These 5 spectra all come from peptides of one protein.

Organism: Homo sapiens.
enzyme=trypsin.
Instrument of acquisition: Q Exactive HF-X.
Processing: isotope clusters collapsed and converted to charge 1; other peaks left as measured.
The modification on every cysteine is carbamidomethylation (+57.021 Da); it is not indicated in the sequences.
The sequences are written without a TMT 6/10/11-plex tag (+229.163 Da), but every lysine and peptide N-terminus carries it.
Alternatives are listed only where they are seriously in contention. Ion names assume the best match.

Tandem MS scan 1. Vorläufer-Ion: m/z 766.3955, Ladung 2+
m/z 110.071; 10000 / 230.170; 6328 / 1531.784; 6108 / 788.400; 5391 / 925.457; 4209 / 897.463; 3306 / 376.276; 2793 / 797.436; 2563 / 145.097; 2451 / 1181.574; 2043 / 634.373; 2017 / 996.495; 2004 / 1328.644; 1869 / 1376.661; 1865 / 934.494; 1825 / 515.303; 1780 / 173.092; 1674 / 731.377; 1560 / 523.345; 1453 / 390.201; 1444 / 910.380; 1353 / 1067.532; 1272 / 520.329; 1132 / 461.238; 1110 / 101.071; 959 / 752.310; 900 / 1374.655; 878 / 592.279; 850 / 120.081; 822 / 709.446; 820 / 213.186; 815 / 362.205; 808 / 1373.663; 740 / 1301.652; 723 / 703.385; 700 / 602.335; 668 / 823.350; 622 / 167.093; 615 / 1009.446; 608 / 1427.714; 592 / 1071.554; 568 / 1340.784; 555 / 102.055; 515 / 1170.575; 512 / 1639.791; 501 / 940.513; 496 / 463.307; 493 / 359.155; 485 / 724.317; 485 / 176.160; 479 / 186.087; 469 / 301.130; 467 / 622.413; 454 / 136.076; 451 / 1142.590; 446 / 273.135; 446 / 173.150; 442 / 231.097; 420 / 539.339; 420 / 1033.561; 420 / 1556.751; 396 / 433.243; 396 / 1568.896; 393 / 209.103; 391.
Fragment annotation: 376.276 y1, 523.345 y2, 622.413 y3, 709.446 y4, 940.513 y6, 1071.554 y7, 1142.590 y8, 390.201 b1, 461.238 b2, 592.279 b3, 752.310 b4, 823.350 b5, 910.380 b6, 1009.446 b7, 362.205 a1, 433.243 a2, 724.317 a4, 1531.784 p, 120.081 imm(F), 230.170 cleaved tag
ID: CAMCASVFK (confident, 99%)

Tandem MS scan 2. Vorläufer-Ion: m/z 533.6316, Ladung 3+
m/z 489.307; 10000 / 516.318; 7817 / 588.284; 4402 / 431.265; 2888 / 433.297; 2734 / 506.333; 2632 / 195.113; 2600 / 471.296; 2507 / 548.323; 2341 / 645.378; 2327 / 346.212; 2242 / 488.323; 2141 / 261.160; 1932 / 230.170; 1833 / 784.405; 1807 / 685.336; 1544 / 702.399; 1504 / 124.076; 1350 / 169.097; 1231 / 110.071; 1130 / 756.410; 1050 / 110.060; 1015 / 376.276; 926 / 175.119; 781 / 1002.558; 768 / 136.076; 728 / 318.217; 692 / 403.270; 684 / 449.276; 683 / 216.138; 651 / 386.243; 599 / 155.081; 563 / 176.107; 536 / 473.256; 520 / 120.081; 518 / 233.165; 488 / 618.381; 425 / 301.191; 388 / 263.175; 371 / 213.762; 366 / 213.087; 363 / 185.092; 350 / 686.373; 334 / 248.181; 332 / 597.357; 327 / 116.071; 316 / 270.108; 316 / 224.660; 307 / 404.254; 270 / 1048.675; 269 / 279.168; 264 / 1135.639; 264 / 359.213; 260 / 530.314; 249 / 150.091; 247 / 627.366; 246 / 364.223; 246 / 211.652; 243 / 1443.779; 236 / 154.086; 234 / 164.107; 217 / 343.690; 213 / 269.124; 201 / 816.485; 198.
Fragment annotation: 376.276 y1, 433.297 y2, 548.323 y3, 645.378 y4, 702.399 y5, 359.213 b1, 473.256 b2, 588.284 b3, 685.336 b4, 784.405 b5, 530.314 y3-H2O, 627.366 y4-H2O, 756.410 a5, 270.108 int(GPD), 230.170 cleaved tag
ID: ENDPVLGPDGK (confident, 99%)

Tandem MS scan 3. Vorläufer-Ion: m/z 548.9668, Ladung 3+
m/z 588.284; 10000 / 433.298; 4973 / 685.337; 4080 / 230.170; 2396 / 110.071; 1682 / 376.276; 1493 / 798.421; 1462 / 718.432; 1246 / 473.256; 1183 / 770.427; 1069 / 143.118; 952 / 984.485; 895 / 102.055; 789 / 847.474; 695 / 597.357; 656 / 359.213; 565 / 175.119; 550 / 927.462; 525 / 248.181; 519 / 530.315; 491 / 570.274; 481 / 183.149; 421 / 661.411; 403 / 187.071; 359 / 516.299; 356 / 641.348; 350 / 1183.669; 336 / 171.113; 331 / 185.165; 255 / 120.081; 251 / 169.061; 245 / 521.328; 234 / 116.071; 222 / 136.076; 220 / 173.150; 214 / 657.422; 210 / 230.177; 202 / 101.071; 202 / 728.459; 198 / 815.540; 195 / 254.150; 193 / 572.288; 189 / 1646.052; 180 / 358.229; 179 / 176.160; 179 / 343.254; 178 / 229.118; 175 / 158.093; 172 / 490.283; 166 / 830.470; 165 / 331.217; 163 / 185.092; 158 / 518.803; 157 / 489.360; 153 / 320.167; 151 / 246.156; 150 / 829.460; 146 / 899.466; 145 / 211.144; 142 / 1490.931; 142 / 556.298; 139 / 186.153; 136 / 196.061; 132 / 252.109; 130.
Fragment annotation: 376.276 y1, 433.298 y2, 661.411 y4, 718.432 y5, 847.474 y6, 359.213 b1, 473.256 b2, 588.284 b3, 685.337 b4, 798.421 b5, 927.462 b6, 984.485 b7, 530.315 y3-H2O, 829.460 y6-H2O, 570.274 b3-H2O, 331.217 a1, 770.427 a5, 899.466 a6, 143.118 int(GL-CO), 169.061 int(EG-H2O), 171.113 int(GL), 183.149 int(PI-CO), 187.071 int(EG), 211.144 int(PI), 229.118 int(LD), 102.055 imm(E), 230.170 cleaved tag
ID: ENDPIEGLDGK (confident, 99%)

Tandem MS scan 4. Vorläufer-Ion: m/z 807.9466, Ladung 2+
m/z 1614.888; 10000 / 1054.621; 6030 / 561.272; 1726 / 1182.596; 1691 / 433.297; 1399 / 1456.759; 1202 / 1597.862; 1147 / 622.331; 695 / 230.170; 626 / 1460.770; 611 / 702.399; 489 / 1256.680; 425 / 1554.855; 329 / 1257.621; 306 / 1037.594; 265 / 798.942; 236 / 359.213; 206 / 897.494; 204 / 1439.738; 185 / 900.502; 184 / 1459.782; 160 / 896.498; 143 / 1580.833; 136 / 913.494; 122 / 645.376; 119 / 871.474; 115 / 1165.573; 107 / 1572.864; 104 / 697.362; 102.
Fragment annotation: 433.297 y2, 645.376 y4, 702.399 y5, 1054.621 y8, 1256.680 y10, 359.213 b1, 561.272 b3, 913.494 b6, 1182.596 b9, 1037.594 y8-NH3, 1165.573 b9-NH3, 798.942 p-H2O++, 1614.888 p, 622.331 int(PVRGPD), 230.170 cleaved tag
ID: ESDPVRGPDGK (confident, 99%)

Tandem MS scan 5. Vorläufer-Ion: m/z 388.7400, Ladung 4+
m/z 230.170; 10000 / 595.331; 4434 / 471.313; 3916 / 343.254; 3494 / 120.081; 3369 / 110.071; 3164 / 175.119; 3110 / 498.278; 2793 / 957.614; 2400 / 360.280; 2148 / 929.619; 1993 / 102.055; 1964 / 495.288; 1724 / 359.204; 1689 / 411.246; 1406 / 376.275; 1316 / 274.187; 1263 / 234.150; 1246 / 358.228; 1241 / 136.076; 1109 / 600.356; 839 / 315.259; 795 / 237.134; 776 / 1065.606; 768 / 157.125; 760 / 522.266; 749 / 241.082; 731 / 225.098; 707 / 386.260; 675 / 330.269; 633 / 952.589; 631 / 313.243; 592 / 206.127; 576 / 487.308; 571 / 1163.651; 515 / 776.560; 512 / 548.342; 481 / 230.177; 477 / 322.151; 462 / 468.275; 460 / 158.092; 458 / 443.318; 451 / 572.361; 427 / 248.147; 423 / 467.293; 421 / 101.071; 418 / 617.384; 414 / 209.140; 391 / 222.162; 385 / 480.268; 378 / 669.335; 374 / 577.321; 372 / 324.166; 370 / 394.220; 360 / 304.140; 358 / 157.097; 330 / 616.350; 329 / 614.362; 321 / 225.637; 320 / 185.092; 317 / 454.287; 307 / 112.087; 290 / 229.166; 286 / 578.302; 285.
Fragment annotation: 175.119 y1, 274.187 y2, 411.246 y3, 206.127 y3++, 498.278 y4, 595.331 y5, 952.589 y6, 343.254 b1, 471.313 b2, 600.356 b3, 957.614 b4, 158.092 y1-NH3, 394.220 y3-NH3, 480.268 y4-H2O, 577.321 y5-H2O, 578.302 y5-NH3, 454.287 b2-NH3, 315.259 a1, 443.318 a2, 572.361 a3, 929.619 a4, 157.097 int(PS-CO), 185.092 int(PS), 209.140 int(HV-CO), 225.098 int(SH), 237.134 int(HV), 304.140 int(PSH-H2O), 322.151 int(PSH), 324.166 int(SHV), 487.308 int(EK), 101.071 imm(Q), 102.055 imm(E), 110.071 imm(H), 112.087 imm(R-NH3), 230.170 cleaved tag
ID: LQEKPSHVR (confident, 99%)

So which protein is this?
Serine protease inhibitor Kazal-type 5 (SPINK5, Q9NQ38).

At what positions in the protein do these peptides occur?
ENDPVLGPDGK (178-188), CAMCASVFK (529-537), ENDPIEGLDGK (584-594), ESDPVRGPDGK (791-801), LQEKPSHVR (966-974).

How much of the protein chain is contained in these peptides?
The peptides cover 51 of the 1064 residues, i.e. 5%.